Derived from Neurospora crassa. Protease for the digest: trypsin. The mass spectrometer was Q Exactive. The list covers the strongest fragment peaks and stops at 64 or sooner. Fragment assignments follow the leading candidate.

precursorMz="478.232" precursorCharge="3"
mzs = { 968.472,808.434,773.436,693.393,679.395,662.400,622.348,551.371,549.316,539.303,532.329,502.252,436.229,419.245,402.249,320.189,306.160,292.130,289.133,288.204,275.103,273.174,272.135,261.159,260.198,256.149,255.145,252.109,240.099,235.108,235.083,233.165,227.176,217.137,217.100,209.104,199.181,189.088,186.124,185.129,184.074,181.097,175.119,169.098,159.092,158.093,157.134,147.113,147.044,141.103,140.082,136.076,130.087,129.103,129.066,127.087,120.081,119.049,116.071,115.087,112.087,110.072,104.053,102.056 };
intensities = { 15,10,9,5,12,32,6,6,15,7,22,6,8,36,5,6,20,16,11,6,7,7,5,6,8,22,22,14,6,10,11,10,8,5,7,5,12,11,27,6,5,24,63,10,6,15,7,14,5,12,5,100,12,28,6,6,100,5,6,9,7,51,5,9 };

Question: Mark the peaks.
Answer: 175.119: y1; 306.160: y2; 419.245: y3; 532.329: y4; 679.395: y5; 808.434: y6; 968.472: y7; 158.093: y1-NH3; 289.133: y2-NH3; 186.124: a2; 102.056: imm. E; 104.053: imm. M; 110.072: imm. H; 112.087: imm. R-NH3; 120.081: imm. F

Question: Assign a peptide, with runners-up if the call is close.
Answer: NVNHC[+57.0215]EFLIMR (0.99)

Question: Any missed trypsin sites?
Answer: Zero missed sites.

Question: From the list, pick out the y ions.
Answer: y1, y2, y3, y4, y5, y6 and y7.